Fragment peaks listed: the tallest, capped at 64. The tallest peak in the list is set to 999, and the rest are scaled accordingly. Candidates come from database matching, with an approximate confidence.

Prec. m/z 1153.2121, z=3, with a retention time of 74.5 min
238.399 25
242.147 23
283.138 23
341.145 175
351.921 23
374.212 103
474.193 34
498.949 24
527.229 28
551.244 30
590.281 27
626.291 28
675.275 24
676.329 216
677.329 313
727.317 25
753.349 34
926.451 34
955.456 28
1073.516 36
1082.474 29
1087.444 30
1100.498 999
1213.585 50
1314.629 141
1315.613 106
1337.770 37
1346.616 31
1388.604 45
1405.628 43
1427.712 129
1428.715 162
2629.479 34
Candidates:
1) IAQETNTSVEANM(ox)PQDWVLTIPSYYTDAQR	high
Monoisotopic mass: 3456.6144 Da | Precursor error: +0.0 ppm | Explained intensity: 66% | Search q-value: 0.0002 | Measured neutral mass: 3456.614 Da | Order not fixed by the main ion series: I1-E10, A11-M13, P14-V18, P22-Y24, T26-D27, A28-R30
Explained peaks: [(1100.498, "y9"), (341.145, "internal-PQD"), (1428.715, "y12 isotope"), (1314.629, "y11"), (1427.712, "y12"), (374.212, "y3"), (1213.585, "y10"), (1388.604, "b13-NH3"), (1405.628, "b13"), (1073.516, "b10"), (753.349, "y6"), (926.451, "b9-H2O"), (1082.474, "y9-H2O"), (626.291, "internal-PQDWV"), (590.281, "y5")]

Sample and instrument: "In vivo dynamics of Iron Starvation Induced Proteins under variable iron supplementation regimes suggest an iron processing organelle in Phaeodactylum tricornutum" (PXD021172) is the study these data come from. The sample comes from Phaeodactylum tricornutum. Recorded for this sample: material: cells. The digestion used trypsin. Instrument used: Q Exactive Plus.